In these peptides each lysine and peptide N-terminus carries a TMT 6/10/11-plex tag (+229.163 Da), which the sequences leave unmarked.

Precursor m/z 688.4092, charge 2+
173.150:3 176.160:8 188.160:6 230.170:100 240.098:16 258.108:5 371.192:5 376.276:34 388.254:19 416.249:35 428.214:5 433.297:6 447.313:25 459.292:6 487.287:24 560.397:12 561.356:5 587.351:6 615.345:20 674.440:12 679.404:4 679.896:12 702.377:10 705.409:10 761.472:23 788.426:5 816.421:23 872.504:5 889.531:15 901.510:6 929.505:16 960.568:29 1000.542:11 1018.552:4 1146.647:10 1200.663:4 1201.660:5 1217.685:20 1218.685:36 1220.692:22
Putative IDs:
* WAQSNLAK (prob. 99%)
PTMs: only the fixed ones
Formula: C57[13C]8H104N14[15N]2O16
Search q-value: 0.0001
Protein: Choline transporter-like 1 (Ctl1, Q9VZE7)
Assignments:
173.150 3 unassigned
176.160 8 unassigned
188.160 6 unassigned
230.170 100 cleaved tag
240.098 16 unassigned
258.108 5 unassigned
371.192 5 unassigned
376.276 34 y1
388.254 19 a1
416.249 35 b1
428.214 5 unassigned
433.297 6 unassigned
447.313 25 y2
459.292 6 a2
487.287 24 b2
560.397 12 y3
561.356 5 unassigned
587.351 6 a3
615.345 20 b3
674.440 12 y4
679.404 4 precursor-H2O²⁺
679.896 12 precursor-NH3²⁺
702.377 10 b4
705.409 10 unassigned
761.472 23 y5
788.426 5 a5
816.421 23 b5
872.504 5 y6-NH3
889.531 15 y6
901.510 6 a6
929.505 16 b6
960.568 29 y7
1000.542 11 b7
1018.552 4 unassigned
1146.647 10 unassigned
1200.663 4 unassigned
1201.660 5 unassigned
1217.685 20 unassigned
1218.685 36 unassigned
1220.692 22 unassigned

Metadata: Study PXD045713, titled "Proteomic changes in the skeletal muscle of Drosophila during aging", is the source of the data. The sample was prepared from Drosophila melanogaster. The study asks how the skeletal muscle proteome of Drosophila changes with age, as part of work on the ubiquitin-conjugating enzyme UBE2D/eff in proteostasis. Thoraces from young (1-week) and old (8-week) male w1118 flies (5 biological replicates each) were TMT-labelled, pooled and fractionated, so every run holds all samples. Sample details: run type: fraction series; strain: w1118; material: thorax (skeletal muscle), male; mixed conditions: age 1 week and 8 weeks; fraction: 6. Peptides were generated by digestion with trypsin. Fragmentation by HCD; spectra measured on Orbitrap Fusion.